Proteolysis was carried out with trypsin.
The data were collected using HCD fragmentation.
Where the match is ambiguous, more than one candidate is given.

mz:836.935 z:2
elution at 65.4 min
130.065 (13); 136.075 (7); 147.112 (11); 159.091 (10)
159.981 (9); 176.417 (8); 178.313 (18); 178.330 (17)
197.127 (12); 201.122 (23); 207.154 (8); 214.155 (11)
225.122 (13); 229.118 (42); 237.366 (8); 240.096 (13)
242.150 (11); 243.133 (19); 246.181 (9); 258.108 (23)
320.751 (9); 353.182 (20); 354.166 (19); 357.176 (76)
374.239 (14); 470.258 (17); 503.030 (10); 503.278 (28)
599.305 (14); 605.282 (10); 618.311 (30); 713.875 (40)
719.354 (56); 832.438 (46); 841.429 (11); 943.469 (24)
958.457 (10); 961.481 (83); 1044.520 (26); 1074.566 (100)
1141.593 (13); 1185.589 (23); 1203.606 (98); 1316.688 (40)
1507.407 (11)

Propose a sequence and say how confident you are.
  VEQLELELTDEQVK - confident, 99%

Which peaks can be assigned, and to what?
y9	1074.57
y10	1203.61
y8	961.48
b3	357.18
y6	719.35
y7	832.44
b2	229.12
y11	1316.69
y12-H2O++	713.88
y5	618.31
y4	503.28
y8-H2O	943.47
a2	201.12
int EQ	258.11
y10-H2O	1185.59
int LE	243.13
b4	470.26
y3	374.24
b5	599.31
int LE-H2O	225.12
int EQ-H2O	240.10
b7	841.43
int QL	242.15
int QL-CO	214.16
y1	147.11
y2	246.18

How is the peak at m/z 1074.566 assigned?
m/z 1074.566 corresponds to y9, i.e. the last 9 residues (LELTDEQVK), charge 1+.

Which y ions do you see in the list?
y1, y2, y3, y4, y5, y6, y7, y8, y9, y10 and y11.

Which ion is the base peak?
The ion at m/z 1074.566 is y9, corresponding to the last 9 residues (LELTDEQVK), charge 1+.

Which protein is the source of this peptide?
homocitrate synthase (AAT19DRAFT_14856, A0A2T0A909, Rhodotorula toruloides), residues 394 to 407 (other genes whose proteins hold it: 3).